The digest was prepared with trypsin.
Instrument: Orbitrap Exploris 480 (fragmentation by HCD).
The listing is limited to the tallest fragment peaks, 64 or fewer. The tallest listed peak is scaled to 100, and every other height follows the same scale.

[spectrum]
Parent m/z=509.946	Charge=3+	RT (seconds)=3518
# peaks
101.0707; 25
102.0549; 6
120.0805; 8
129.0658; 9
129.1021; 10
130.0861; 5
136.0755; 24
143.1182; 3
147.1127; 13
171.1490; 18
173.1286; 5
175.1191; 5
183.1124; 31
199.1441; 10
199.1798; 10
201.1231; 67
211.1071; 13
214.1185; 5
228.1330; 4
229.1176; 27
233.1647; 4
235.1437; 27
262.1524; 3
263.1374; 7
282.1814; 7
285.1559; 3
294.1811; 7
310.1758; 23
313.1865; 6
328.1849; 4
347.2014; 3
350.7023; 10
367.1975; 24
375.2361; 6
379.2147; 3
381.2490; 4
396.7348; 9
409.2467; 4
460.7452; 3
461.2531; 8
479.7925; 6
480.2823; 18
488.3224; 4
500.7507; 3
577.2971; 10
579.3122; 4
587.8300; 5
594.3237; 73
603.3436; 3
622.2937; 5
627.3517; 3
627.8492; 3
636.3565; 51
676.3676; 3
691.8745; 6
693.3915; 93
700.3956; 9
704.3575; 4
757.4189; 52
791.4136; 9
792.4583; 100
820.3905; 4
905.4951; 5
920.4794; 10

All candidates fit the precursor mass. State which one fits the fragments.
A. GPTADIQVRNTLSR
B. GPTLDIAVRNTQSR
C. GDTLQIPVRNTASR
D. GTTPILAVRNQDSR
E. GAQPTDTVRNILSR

E, namely GAQPTDTVRNILSR.

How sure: 0.99
What each peak is: 101.07 -> a2, 129.07 -> b2, 175.12 -> y1, 262.15 -> y2, 375.24 -> y3, 479.79 -> y8²⁺, 488.32 -> y4, 577.30 -> b11²⁺, 579.31 -> y10-NH3²⁺, 587.83 -> y10²⁺, 627.35 -> y11-H2O²⁺, 627.85 -> y11-NH3²⁺, 636.36 -> y11²⁺, 691.87 -> y12-NH3²⁺, 700.40 -> y12²⁺
Looks chimeric with: EVVVNIGYK, charge 2, m/z 510.79; its peaks: 147.11 -> y1, 229.12 -> b2, 310.18 -> y2, 328.18 -> b3, 367.20 -> y3, 480.28 -> y4, 594.32 -> y5, 693.39 -> y6, 792.46 -> y7